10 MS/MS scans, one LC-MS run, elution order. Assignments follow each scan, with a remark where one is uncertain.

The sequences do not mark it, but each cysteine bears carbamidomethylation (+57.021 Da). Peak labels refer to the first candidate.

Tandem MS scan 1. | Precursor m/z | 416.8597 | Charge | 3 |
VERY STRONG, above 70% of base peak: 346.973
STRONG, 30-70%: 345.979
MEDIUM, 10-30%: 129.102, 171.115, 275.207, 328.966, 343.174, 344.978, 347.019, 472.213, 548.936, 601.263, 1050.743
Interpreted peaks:
275.207	y2
343.174	b3
472.213	b4
601.263	b5
129.102	y1-H2O
ID: RGEEEEEDKK
Certainty: 90%
Molecular formula: C49H81N15O23; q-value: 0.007; Residues whose order the peaks leave open: R1-E3, E6-D8

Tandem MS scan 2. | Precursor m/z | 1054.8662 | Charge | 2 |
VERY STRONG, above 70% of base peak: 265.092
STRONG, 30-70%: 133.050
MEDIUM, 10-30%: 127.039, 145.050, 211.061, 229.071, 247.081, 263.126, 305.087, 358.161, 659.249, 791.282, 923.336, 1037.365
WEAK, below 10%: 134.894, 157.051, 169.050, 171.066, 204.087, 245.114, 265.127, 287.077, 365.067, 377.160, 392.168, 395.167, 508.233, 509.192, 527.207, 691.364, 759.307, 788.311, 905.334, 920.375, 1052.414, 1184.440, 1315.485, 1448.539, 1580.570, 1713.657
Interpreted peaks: no ion series assigned
ID: none found

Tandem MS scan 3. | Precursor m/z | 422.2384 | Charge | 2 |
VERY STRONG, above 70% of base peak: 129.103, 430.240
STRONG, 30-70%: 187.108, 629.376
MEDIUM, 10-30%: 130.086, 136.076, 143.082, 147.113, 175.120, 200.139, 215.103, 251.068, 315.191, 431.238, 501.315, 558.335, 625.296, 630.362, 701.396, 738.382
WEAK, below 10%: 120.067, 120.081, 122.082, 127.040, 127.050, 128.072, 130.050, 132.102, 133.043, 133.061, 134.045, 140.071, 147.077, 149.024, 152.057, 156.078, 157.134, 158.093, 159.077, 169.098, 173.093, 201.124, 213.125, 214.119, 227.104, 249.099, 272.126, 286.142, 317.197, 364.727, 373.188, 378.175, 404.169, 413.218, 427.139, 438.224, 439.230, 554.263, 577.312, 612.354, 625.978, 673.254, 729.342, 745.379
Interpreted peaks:
175.120	y1
317.197	y3
501.315	y5
630.362	y6
701.396	y7
143.082	b2
214.119	b3
158.093	y1-NH3
612.354	y6-H2O
ID: AAAEALAAR
Certainty: 75%

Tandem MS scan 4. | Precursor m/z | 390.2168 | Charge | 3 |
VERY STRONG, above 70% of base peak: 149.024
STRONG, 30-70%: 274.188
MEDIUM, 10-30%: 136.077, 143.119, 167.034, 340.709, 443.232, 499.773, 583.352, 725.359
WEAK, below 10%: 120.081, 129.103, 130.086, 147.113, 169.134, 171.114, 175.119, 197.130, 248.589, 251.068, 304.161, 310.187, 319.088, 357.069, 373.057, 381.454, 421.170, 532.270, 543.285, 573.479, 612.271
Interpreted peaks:
175.119	y1
274.188	y2
543.285	y5
443.232	y8++
499.773	y9++
171.114	b2
143.119	a2
ID: AVIGERPGDVR
Certainty: 75%

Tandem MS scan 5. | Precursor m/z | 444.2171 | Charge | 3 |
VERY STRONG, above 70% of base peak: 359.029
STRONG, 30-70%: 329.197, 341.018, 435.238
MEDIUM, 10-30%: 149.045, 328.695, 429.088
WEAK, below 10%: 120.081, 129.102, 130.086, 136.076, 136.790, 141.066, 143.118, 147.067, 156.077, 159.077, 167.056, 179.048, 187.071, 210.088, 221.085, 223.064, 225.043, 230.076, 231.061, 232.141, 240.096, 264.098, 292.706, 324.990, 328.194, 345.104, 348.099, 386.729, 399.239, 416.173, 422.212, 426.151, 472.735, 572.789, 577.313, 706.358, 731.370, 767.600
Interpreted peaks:
577.313	y5
706.358	y6
422.212	y7++
472.735	y8++
572.789	y10++
187.071	b2
159.077	a2
ID: GEVTTHEGTLMR
Certainty: 75%

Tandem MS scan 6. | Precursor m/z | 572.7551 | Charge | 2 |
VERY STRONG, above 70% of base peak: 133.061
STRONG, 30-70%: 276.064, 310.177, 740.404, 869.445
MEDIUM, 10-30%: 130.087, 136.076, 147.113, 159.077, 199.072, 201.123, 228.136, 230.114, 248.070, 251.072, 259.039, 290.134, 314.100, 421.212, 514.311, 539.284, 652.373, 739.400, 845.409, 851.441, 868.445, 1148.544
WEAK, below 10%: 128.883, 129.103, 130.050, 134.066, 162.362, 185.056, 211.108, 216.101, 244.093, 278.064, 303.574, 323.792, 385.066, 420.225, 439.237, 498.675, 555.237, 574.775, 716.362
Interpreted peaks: no ion series assigned
ID: unknown

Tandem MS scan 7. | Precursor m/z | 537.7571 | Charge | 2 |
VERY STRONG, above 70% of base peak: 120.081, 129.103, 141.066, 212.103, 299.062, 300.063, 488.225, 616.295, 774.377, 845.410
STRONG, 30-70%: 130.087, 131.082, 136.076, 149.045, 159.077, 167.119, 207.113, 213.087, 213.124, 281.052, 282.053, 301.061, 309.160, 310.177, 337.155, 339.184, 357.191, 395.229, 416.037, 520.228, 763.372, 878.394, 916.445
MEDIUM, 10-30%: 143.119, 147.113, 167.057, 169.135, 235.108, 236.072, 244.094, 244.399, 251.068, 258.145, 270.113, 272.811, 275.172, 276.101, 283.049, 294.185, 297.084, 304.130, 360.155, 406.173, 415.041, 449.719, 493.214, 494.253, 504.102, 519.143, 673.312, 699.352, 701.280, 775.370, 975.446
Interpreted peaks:
147.113	y1
294.185	y2
395.229	y3
673.312	y5
774.377	y6
845.410	y7
916.445	y8
159.077	b2
129.103	y1-H2O
130.087	y1-NH3
449.719	y8-H2O++
141.066	b2-H2O
212.103	b3-H2O
131.082	a2
120.081	immonium F
136.076	immonium Y
ID: GTAATDYTFK
Certainty: 98%
Molecular formula: C48H71N11O17; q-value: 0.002; Residues whose order the peaks leave open: G1-T2, D6-Y7

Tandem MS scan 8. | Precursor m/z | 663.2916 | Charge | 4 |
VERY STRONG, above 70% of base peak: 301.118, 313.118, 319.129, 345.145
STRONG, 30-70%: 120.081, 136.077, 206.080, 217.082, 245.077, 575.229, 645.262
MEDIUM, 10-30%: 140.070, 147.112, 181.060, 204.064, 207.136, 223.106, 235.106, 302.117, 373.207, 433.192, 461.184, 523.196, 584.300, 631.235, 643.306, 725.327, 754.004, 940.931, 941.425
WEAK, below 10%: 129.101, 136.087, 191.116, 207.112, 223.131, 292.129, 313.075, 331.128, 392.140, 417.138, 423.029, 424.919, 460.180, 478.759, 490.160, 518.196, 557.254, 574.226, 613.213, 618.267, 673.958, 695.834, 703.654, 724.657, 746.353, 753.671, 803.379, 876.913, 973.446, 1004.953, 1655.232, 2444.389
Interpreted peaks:
147.112	y1
373.207	y3
584.300	y5
695.834	y12++
746.353	y13++
940.931	y16++
1004.953	y17++
724.657	y18+++
753.671	y19+++
245.077	b2
392.140	b3
129.101	y1-H2O
217.082	a2
120.081	immonium F
136.077	immonium Y
754.004	y19+++ iso1
941.425	y16++ iso1
ID: DEFSYQEM(ox)ITHLAM(ox)NSHPNPEK
Certainty: 90%
Molecular formula: C113H168N30O40S2; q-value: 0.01; Residues whose order the peaks leave open: D1-E2, E7-I9, H11-H17, P18-N19, P20-E21

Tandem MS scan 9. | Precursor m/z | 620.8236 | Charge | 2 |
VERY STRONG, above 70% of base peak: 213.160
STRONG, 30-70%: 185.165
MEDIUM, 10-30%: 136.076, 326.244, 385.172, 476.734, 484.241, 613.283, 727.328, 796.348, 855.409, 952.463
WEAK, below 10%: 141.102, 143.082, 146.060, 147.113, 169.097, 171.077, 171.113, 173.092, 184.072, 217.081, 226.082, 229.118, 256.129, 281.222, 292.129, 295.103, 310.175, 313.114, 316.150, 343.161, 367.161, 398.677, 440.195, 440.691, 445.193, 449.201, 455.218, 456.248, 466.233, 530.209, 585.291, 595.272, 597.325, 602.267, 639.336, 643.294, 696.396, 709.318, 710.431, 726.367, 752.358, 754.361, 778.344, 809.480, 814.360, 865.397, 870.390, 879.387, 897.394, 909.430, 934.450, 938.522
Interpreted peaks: no ion series assigned
ID: none found

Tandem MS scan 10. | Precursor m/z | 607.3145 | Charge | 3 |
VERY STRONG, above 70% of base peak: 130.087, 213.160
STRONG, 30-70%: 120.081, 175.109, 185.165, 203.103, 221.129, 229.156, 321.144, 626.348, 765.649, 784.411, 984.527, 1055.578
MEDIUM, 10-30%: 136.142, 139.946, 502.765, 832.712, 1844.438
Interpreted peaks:
626.348	y5
784.411	y7
984.527	y9
203.103	b2
130.087	y1-NH3
175.109	a2
120.081	immonium F
ID: TTTFSNLATVSAGVWHK
Certainty: 90%
Molecular formula: C82H126N22O25; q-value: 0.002; Residues whose order the peaks leave open: T3-A8, T9-V10, S11-A12, G13-K17

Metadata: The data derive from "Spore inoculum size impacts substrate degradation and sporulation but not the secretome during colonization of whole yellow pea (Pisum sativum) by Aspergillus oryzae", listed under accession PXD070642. Species in the dataset: Lathyrus oleraceus and Aspergillus oryzae RIB40. The proteins underwent trypsin digestion. The instrument was Orbitrap Exploris 480.